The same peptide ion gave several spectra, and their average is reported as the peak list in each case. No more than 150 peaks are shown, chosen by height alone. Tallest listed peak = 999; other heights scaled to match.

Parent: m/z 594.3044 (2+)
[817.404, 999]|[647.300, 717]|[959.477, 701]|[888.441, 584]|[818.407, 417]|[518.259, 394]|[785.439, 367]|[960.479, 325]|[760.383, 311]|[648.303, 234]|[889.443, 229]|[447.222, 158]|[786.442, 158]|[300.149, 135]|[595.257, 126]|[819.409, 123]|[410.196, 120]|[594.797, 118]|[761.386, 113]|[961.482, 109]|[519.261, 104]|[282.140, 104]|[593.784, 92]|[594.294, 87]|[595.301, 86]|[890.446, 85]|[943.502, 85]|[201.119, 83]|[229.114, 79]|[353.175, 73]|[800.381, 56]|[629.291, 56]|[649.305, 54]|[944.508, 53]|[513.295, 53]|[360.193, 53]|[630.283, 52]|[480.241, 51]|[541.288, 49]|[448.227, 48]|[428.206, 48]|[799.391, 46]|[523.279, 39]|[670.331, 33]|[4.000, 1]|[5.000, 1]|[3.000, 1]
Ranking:
1) EVAAGLEASGQR, 99%
PTMs: none; Calculated mass: 1186.5942 Da; Residues whose order the peaks leave open: E1-V2, G10-R12
Matched peaks:
- y3, 360.193
- y4, 447.222
- y5, 518.259
- y6, 647.300
- y7, 760.383
- y8, 817.404
- y9, 888.441
- y10, 959.477
- y10(2+), 480.241
- b2, 229.114
- b3, 300.149
- b5, 428.206
- b6, 541.288
- b7, 670.331
- y6-H2O, 629.291
- y6-NH3, 630.283
- y8-H2O, 799.391
- y8-NH3, 800.381
- b3-H2O, 282.140
- b4-H2O, 353.175
- b5-H2O, 410.196
- b6-H2O, 523.279
- a2, 201.119
- a6, 513.295
- precursor(2+), 594.294
- y4 isotope, 448.227
- y5 isotope, 519.261
- precursor(2+) isotope, 594.797
- precursor(2+) 2nd isotope, 595.301
- y6 isotope, 648.303
- y6 2nd isotope, 649.305
- y7 isotope, 761.386
- y8 isotope, 818.407
- y8 2nd isotope, 819.409
- y9 isotope, 889.443
- y9 2nd isotope, 890.446
- y10 isotope, 960.479
- y10 2nd isotope, 961.482

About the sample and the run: The sample was sourced from Zea mays. Fragmentation | CID.